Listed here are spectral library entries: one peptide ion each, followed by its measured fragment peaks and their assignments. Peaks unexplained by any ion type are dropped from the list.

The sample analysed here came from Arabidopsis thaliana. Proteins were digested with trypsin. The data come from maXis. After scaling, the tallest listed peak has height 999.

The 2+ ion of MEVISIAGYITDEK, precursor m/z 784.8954
m/z 261.090 intensidad 540 [b2]
m/z 276.152 intensidad 215 [y2]
m/z 360.158 intensidad 648 [b3]
m/z 445.247 intensidad 286 [a4]
m/z 473.243 intensidad 151 [b4]
m/z 492.232 intensidad 461 [y4]
m/z 542.268 intensidad 242 [b5-H2O]
m/z 605.327 intensidad 159 [y11++]
m/z 768.378 intensidad 173 [y6]
m/z 825.394 intensidad 302 [y7]
m/z 896.436 intensidad 999 [y8]
m/z 1009.517 intensidad 385 [y9]
m/z 1096.556 intensidad 386 [y10]
m/z 1209.632 intensidad 274 [y11]
Est. probability: 99%